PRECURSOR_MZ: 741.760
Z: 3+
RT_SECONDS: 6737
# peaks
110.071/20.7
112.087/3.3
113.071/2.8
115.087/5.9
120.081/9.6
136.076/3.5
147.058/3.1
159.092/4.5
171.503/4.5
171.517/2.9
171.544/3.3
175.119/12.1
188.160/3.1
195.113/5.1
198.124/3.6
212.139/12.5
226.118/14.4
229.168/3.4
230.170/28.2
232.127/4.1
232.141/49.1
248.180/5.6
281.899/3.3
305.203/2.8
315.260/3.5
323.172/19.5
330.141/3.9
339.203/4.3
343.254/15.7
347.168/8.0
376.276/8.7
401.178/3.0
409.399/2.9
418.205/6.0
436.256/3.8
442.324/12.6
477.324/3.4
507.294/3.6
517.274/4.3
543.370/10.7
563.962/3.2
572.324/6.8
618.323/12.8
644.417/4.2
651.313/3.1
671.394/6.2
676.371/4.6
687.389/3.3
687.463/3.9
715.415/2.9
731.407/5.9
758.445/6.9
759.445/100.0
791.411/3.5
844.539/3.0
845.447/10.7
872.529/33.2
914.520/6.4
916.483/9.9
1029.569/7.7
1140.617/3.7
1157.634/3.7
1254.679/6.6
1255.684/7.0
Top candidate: (tmt)-LVTTDLPPQLANLTVAN(deam)GR
Certainty: confident
PTMs: a TMT 6/10/11-plex tag on the N-terminus and deamidation on N17
Share of listed intensity explained: 73%
Protein match: Mediator of RNA polymerase II transcription subunit 14 (MED14, O60244)
Position in protein: 203-221
Species: Homo sapiens
Neutral mass: 2222.258 Da
Fragment annotation: Imm-R-NH3 (112.087), y1 (175.119), internal PP (195.113), internal PQ-CO (198.124), internal PQ (226.118), cleaved tag (230.170), y2 (232.141), a1 (315.260), internal PPQ (323.172), y3-NH3 (330.141), internal PQL (339.203), b1 (343.254), y3 (347.168), y4-NH3 (401.178), y4 (418.205), internal LPPQ (436.256), b2 (442.324), internal PPQLA (507.294), y5 (517.274), b3 (543.370), y6 (618.323), b4 (644.417), y13^2 (676.371), y7 (731.407), b5 (759.445), a6 (844.539), y8 (845.447), b6 (872.529), y9 (916.483), y10 (1029.569), y11 (1157.634), y12 (1254.679), y12 13C (1255.684)

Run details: Taxon: Homo sapiens. The sample: strain: HUDEP2; material: cells; mixed conditions: wild type and HBB knockout. The proteins had been digested by trypsin. Acquired on LTQ Orbitrap with HCD.